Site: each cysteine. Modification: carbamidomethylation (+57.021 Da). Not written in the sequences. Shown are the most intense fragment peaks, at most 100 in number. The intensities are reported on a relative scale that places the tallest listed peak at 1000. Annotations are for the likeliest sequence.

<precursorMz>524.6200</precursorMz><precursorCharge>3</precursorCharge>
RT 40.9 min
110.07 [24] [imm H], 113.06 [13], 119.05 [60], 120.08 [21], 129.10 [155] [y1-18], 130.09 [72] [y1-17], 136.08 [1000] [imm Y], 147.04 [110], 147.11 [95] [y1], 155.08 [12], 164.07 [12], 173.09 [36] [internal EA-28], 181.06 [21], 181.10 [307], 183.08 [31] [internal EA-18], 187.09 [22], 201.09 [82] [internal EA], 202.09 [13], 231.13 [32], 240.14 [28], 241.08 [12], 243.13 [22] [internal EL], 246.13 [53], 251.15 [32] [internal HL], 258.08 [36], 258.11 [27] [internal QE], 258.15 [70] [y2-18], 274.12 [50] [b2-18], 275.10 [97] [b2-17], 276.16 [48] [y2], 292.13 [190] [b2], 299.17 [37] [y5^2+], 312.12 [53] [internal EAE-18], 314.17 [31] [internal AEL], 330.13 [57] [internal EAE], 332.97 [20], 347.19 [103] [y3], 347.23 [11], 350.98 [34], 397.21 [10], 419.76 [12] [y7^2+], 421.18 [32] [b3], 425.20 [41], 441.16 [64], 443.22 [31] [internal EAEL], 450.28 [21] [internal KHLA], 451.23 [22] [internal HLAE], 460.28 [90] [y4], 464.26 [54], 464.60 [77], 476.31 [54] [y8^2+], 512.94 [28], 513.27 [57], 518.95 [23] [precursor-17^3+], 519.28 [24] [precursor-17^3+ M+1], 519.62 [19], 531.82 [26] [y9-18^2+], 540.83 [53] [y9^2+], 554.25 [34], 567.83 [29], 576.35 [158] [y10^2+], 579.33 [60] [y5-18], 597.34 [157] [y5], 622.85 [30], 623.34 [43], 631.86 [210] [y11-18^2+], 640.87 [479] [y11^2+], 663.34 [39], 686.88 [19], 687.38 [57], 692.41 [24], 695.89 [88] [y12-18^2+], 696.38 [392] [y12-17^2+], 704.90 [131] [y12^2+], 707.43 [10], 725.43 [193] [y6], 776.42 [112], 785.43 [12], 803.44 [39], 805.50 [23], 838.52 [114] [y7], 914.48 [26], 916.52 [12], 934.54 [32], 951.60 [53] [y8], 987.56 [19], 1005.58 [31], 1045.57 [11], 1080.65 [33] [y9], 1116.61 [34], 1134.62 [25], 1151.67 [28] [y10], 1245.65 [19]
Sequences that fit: {"YQEAELLKHLAEK": "99%"}
Mods: none | Chemical formula: C71H114N18O22 | Monoisotopic mass: 1570.8355 Da | Error: +1.7 ppm | Intensity explained: 72% | Cleavages seen: 12 of 12 | Source protein: Stathmin-4 (STMN4, Q9H169) | Measured neutral mass: 1570.838 Da | Stretches of unproven order: none

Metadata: Sample: Homo sapiens. Protease for the digest: trypsin. Fragmentation by HCD.